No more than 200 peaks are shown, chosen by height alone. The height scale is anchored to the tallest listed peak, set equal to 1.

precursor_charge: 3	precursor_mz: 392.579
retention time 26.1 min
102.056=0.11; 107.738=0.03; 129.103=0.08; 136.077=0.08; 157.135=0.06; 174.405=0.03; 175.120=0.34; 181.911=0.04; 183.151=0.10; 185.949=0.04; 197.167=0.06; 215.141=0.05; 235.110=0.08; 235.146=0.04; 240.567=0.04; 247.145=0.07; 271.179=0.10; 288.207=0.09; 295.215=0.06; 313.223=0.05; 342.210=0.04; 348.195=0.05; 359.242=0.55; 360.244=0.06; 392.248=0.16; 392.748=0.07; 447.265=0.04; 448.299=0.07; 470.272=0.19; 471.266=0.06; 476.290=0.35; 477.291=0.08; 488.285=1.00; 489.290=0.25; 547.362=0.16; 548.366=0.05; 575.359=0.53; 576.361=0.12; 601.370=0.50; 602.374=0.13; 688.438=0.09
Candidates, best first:
1. KLAYVLEAIR (99%)
Modifications: none | Theoretical neutral mass: 1174.7074 Da | Protein: Large ribosomal subunit protein uL10 (rplJ, A0A8S0WWA0) | Residues: 158-167 | Organism: Acididesulfobacillus acetoxydans | Neutral mass: 1174.715 Da
Peak labels: {"175.120": "y1 +R", "288.207": "y2 +I", "359.242": "y3 +A", "488.285": "y4 +E", "601.370": "y5 +L", "313.223": "b3 +KLA", "476.290": "b4 +Y", "575.359": "b5 +V", "688.438": "b6 +L", "271.179": "y2-NH3", "470.272": "y4-H2O", "295.215": "b3-H2O", "547.362": "a5", "235.110": "int(AY)", "348.195": "int(LAY)", "447.265": "int(LAYV)", "102.056": "Imm-E", "136.077": "Imm-Y", "360.244": "y3 isotope", "477.291": "b4 isotope", "489.290": "y4 isotope", "548.366": "a5 isotope", "576.361": "b5 isotope", "602.374": "y5 isotope"}

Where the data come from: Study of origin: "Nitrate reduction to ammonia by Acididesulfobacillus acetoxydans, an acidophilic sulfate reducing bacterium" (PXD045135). The sample was taken from Acididesulfobacillus acetoxydans. Conditions of this sample: strain: DSM 29876; material: cells; medium: anoxic basal medium with glycerol and yeast extract; time: mid-exponential phase; treatment: sulfate as electron acceptor (20 mM sulfate). The enzyme used for digestion was trypsin. Fragmentation: HCD; instrument: Orbitrap Exploris 480.